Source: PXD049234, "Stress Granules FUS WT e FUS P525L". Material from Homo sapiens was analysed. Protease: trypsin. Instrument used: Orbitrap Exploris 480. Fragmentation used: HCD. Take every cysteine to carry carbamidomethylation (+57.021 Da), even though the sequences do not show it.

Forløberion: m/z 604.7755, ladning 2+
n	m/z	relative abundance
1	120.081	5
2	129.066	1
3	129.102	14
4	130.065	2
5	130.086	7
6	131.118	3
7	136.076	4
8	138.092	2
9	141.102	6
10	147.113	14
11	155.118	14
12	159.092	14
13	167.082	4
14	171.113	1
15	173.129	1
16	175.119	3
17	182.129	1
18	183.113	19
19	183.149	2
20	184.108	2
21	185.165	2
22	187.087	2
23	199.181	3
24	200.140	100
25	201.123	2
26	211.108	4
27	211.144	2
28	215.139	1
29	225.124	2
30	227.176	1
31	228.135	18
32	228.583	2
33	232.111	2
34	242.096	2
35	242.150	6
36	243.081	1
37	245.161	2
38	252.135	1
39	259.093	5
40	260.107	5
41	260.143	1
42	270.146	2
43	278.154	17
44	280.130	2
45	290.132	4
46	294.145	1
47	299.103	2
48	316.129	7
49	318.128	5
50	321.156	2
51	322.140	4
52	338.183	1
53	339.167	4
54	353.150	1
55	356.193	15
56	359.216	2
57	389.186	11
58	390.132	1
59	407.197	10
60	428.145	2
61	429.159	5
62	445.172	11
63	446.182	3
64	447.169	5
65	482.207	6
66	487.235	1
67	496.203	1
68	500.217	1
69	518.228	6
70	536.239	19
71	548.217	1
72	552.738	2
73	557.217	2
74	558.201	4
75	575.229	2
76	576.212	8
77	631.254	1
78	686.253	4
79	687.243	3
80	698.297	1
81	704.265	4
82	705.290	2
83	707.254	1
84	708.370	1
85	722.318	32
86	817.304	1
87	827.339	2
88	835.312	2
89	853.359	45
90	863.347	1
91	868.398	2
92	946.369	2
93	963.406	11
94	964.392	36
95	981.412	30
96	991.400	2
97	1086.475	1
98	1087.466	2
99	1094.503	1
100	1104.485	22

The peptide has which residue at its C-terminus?
Residue: lysine (K).

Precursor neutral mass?
The m/z less the proton mass (1.00728), all multiplied by 2, is 1207.536 Da.

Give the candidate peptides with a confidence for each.
NLQMWEEMK
Conf.: almost certain

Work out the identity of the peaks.
147.113 (y1 +K), 278.154 (y2 +M), 407.197 (y3 +E), 536.239 (y4 +E), 722.318 (y5 +W), 853.359 (y6 +M), 981.412 (y7 +Q), 1094.503 (y8 +L), 228.135 (b2 +NL), 356.193 (b3 +Q), 487.235 (b4 +M), 129.102 (y1-H2O), 130.086 (y1-NH3), 260.143 (y2-H2O), 389.186 (y3-H2O), 518.228 (y4-H2O), 260.107 (y4-NH3++), 705.290 (y5-NH3), 353.150 (y5-NH3++), 963.406 (y7-H2O), 964.392 (y7-NH3), 482.207 (y7-H2O++), 211.108 (b2-NH3), 338.183 (b3-H2O), 339.167 (b3-NH3), 200.140 (a2), 242.150 (LQ internal), 259.093 (EE internal), 290.132 (MW-CO internal), 316.129 (WE internal), 318.128 (MW internal), 390.132 (EEM internal), 429.159 (MWE-H2O internal), 445.172 (WEE internal), 447.169 (MWE internal), 575.229 (QMWE internal), 576.212 (MWEE internal), 159.092 (imm. W)

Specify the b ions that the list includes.
b2, b3 and b4.

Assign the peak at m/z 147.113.
mz=147.113; ion=y1; description=the last residue (K), charge 1+